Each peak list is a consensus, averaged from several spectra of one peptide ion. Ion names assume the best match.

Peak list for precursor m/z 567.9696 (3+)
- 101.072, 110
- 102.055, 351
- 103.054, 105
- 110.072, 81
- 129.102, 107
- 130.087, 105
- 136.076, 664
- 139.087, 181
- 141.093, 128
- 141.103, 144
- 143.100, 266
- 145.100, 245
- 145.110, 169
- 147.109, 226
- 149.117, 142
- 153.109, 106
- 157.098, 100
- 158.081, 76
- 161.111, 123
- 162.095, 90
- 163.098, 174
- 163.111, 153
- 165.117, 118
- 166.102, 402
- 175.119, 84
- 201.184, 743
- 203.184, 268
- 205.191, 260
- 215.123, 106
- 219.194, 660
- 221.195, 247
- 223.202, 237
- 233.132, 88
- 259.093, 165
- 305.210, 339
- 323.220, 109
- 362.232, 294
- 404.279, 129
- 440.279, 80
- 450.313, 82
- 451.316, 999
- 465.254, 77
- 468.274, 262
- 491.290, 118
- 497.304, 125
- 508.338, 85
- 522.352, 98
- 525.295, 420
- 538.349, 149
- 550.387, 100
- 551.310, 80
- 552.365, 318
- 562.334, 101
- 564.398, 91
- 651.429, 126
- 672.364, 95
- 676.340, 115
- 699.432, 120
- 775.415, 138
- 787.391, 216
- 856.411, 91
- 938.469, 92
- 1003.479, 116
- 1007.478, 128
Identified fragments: 451.316 (y1 +K[iTRAQ8plex]), 552.365 (y2 +T), 699.432 (y3 +F), 362.232 (b1 +[iTRAQ8plex]-G), 525.295 (b2 +Y), 672.364 (b3 +F), 787.391 (b4 +D), 856.411 (b5-H2O), 497.304 (a2), 102.055 (immonium E), 136.076 (immonium Y), 305.210 (intact tag)
Call: [iTRAQ8plex]-GYFDSEFTK[iTRAQ8plex]
Reliability: confident
Other possibilities: nothing close
Molecular formula: C65[13C]14H116N16[15N]2O23 | Share of listed intensity explained: 32% | Source protein: Translocation and assembly module subunit TamA (tamA, P0ADE4) | Location: 157-165 | Organism: Escherichia coli | Residues whose order the peaks leave open: S5-E6

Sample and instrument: Species sampled: Escherichia coli. Fragmented using HCD.